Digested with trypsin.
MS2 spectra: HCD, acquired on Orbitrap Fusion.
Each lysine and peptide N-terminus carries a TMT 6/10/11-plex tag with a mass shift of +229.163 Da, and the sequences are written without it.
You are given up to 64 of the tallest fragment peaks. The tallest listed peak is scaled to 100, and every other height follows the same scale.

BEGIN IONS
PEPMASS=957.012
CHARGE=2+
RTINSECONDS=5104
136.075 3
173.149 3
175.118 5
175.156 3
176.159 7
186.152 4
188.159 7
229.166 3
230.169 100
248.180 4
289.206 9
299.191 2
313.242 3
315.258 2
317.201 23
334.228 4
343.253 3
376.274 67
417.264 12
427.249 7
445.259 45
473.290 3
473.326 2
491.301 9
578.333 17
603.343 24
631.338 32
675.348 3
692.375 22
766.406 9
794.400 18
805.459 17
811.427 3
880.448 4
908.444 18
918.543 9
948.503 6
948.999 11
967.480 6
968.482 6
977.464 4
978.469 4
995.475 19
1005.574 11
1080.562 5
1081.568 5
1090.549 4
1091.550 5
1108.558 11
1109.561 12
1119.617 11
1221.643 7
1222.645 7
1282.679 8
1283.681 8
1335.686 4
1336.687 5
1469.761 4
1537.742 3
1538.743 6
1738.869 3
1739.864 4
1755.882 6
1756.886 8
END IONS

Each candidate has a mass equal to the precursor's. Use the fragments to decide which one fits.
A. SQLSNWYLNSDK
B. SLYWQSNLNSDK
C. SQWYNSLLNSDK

Candidate C, SQWYNSLLNSDK. The counts of b and y ions that match are 11 for A, 10 for B and 19 for C.

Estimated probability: 99%
Peak labels: 136.075: imm Y | 230.169: whole tag | 289.206: a1 | 317.201: b1 | 376.274: y1 | 417.264: a2 | 427.249: b2-H2O | 445.259: b2 | 473.290: y2-H2O | 491.301: y2 | 578.333: y3 | 603.343: a3 | 631.338: b3 | 675.348: y4-NH3 | 692.375: y4 | 766.406: a4 | 794.400: b4 | 805.459: y5 | 880.448: a5 | 908.444: b5 | 918.543: y6 | 948.503: p-NH3++ | 948.999: p-NH3++ M+1 | 967.480: a6 | 968.482: a6 M+1 | 977.464: b6-H2O | 978.469: b6-H2O M+1 | 995.475: b6 | 1005.574: y7 | 1080.562: a7 | 1081.568: a7 M+1 | 1090.549: b7-H2O | 1091.550: b7-H2O M+1 | 1108.558: b7 | 1109.561: b7 M+1 | 1119.617: y8 | 1221.643: b8 | 1222.645: b8 M+1 | 1282.679: y9 | 1283.681: y9 M+1 | 1335.686: b9 | 1336.687: b9 M+1 | 1537.742: b11